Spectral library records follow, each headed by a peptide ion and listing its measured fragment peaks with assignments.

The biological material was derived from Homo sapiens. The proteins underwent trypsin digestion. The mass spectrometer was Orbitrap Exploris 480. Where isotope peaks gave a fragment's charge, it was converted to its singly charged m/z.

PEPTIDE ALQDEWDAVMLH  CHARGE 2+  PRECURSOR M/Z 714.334
110.071 181 imm H
120.081 533
129.102 355
136.076 526
147.113 120
156.077 268 y1
157.133 383 a2
159.091 175 imm W
185.128 175 b2
226.691 132
240.135 237
242.150 86
244.093 127
269.162 110 y2
279.134 95
283.144 325
302.147 107
400.202 289 y3
428.204 91
461.182 84
470.272 121
570.308 111 y5
598.757 85
613.253 90
613.329 234
613.772 101
640.252 94
685.346 129
689.744 98
741.423 107
854.500 161
871.414 314 y7
974.489 107
996.450 180
1000.473 101
1115.487 359 y9
1169.718 632
1170.699 220
1408.845 150
1827.837 999
How sure: almost certain